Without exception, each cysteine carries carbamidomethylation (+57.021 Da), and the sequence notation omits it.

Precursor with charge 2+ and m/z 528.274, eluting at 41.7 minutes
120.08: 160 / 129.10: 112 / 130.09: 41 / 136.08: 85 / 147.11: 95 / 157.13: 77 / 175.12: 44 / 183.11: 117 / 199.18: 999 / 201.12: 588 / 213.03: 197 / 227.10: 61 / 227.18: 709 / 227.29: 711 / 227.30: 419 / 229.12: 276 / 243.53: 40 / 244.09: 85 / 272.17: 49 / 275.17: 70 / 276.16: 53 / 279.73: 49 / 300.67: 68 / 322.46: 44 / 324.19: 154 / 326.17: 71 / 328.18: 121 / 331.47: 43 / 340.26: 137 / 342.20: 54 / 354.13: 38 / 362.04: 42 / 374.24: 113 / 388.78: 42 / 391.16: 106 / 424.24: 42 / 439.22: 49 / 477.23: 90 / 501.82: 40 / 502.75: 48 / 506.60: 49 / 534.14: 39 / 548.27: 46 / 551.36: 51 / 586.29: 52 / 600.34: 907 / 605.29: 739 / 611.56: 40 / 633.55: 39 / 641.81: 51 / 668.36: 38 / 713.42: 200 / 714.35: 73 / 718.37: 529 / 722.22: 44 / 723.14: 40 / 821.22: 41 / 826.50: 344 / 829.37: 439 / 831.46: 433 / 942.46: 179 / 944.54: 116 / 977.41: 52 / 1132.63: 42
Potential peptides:
* LLDQFYEK (0.99)
Molecular formula: C50H74N10O15
Monoisotopic mass: 1054.5335 Da
Assigned peaks:
* 120.08 = immonium F
* 129.10 = y1-H2O
* 130.09 = y1-NH3
* 136.08 = immonium Y
* 147.11 = y1
* 199.18 = a2
* 227.18 = b2
* 276.16 = y2
* 324.19 = b3-H2O
* 342.20 = b3
* 391.16 = internal DQF
* 439.22 = y3
* 586.29 = y4
* 714.35 = y5
* 829.37 = y6
* 942.46 = y7

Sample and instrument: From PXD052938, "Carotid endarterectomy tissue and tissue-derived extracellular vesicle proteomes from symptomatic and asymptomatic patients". Organism of origin: Homo sapiens. Carotid endarterectomy specimens from symptomatic and asymptomatic patients were dissected into the maximally diseased plaque zone and adjacent marginal zones. Extracellular vesicles were isolated from each region and profiled by label-free proteomics alongside a subset of intact tissues. The aim is to see how the plaque vesicle proteome differs by symptom status and tissue region. Digest: trypsin. Fragmentation was carried out by HCD, with Orbitrap Exploris 480 as the instrument.